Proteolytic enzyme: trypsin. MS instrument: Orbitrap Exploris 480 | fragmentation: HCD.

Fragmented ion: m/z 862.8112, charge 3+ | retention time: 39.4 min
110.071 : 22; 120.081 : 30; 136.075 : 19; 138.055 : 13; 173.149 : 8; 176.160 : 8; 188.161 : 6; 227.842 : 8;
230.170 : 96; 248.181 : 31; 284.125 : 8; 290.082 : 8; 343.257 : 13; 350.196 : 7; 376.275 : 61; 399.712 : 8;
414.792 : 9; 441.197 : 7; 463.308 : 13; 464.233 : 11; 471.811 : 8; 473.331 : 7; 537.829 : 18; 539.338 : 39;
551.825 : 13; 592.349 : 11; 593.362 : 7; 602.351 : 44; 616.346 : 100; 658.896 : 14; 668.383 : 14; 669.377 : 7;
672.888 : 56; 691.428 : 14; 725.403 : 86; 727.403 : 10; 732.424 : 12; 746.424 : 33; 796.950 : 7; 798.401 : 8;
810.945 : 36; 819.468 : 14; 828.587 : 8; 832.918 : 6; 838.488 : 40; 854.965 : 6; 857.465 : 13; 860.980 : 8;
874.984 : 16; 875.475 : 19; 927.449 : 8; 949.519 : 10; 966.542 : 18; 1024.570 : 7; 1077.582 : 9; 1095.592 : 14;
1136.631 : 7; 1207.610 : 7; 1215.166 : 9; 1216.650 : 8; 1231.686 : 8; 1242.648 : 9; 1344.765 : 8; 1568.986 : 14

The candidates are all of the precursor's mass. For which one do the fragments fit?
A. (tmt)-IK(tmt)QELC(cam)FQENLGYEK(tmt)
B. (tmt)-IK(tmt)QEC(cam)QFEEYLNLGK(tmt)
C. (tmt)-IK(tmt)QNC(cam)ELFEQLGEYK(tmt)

Choice C ((tmt)-IK(tmt)QNC(cam)ELFEQLGEYK(tmt)). Matching b and y ions: 8 for A, 5 for B and 19 for C.

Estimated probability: 99%
What each peak is: 120.081 (imm. F) | 136.075 (imm. Y) | 230.170 (tag ion) | 290.082 (int. C(cam)E) | 343.257 (b1) | 376.275 (y1) | 414.792 (b3^2) | 471.811 (b4^2) | 539.338 (y2) | 551.825 (b5^2) | 616.346 (b6^2) | 668.383 (y3) | 669.377 (y9-H2O^2) | 672.888 (b7^2) | 725.403 (y4) | 746.424 (b8^2) | 810.945 (b9^2) | 838.488 (y5) | 874.984 (b10^2) | 949.519 (y6-NH3) | 966.542 (y6) | 1077.582 (y7-H2O) | 1095.592 (y7) | 1231.686 (b6) | 1242.648 (y8) | 1344.765 (b7)